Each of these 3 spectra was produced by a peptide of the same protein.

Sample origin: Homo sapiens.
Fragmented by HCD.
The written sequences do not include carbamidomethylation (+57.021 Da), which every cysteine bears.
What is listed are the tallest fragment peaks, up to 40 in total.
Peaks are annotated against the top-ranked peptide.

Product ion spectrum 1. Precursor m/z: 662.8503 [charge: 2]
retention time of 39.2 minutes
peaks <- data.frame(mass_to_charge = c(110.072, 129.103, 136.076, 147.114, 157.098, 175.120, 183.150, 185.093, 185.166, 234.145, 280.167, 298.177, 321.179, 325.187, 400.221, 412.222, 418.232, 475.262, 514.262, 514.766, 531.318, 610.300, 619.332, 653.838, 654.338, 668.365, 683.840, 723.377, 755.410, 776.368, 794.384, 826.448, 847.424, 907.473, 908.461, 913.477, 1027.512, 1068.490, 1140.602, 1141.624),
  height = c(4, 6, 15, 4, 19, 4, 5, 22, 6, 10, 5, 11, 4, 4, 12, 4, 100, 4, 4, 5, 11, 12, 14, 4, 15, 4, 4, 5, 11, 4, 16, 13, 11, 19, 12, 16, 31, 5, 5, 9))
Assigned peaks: 110.072 [imm H] | 129.103 [y1-H2O] | 147.114 [y1] | 157.098 [a2] | 185.093 [b2] | 234.145 [y2] | 280.167 [b3-H2O] | 298.177 [b3] | 321.179 [y3] | 325.187 [PIN internal] | 400.221 [y4-H2O] | 412.222 [b4] | 418.232 [y4] | 514.262 [y10^2+] | 514.766 [y10^2+ isotope] | 531.318 [y5] | 619.332 [y12^2+] | 653.838 [prec-H2O^2+] | 654.338 [prec-NH3^2+] | 668.365 [y6] | 755.410 [y7] | 776.368 [b8-H2O] | 794.384 [b8] | 826.448 [y8] | 907.473 [b9] | 913.477 [y9] | 1027.512 [y10] | 1140.602 [y11]
Match: SPINSASHIPSSK, very high

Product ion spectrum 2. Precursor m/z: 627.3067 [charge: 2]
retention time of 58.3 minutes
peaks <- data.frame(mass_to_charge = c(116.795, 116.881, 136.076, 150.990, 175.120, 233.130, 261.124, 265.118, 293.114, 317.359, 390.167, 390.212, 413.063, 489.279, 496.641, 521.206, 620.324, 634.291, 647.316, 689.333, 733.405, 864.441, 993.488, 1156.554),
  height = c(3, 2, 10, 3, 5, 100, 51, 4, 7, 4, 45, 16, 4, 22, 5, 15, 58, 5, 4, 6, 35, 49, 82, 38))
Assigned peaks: 136.076 [imm Y] | 175.120 [y1] | 233.130 [a2] | 261.124 [b2] | 265.118 [YE-CO internal] | 293.114 [YE internal] | 390.167 [b3] | 390.212 [y3] | 489.279 [y4] | 521.206 [b4] | 620.324 [y5] | 634.291 [b5] | 733.405 [y6] | 864.441 [y7] | 993.488 [y8] | 1156.554 [y9]
Match: PYEMLMVTNR, very high

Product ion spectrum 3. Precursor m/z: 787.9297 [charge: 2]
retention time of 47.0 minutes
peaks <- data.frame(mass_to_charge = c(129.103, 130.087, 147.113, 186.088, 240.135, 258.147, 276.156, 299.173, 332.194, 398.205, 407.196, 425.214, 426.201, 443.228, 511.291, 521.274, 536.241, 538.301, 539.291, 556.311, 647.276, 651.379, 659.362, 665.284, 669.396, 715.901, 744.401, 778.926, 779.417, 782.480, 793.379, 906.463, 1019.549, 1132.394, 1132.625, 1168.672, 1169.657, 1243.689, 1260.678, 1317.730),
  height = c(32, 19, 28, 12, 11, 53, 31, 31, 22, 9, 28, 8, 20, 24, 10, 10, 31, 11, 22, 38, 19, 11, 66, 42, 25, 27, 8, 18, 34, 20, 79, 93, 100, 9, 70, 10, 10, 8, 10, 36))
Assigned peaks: 129.103 [y1-H2O] | 130.087 [y1-NH3] | 147.113 [y1] | 186.088 [GQ internal] | 240.135 [b3-H2O] | 258.147 [b3] | 276.156 [y2] | 299.173 [LGQ internal] | 407.196 [y3] | 425.214 [b5-H2O] | 426.201 [b5-NH3] | 443.228 [b5] | 536.241 [y4] | 538.301 [b6-H2O] | 556.311 [b6] | 647.276 [y5-H2O] | 651.379 [b7-H2O] | 659.362 [y11^2+] | 665.284 [y5] | 669.396 [b7] | 715.901 [y12^2+] | 778.926 [prec-H2O^2+] | 779.417 [prec-NH3^2+] | 782.480 [b8] | 793.379 [y6] | 906.463 [y7] | 1019.549 [y8] | 1132.625 [y9] | 1168.672 [b11]
Match: SGLGQLILKEEMEK, very high

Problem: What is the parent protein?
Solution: Actin-binding LIM protein 1 (ABLIM1, O14639).

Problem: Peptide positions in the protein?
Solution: SGLGQLILKEEMEK (612-625), SPINSASHIPSSK (640-652), PYEMLMVTNR (717-726).

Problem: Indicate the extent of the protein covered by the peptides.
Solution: 5% (37 of 778 residues).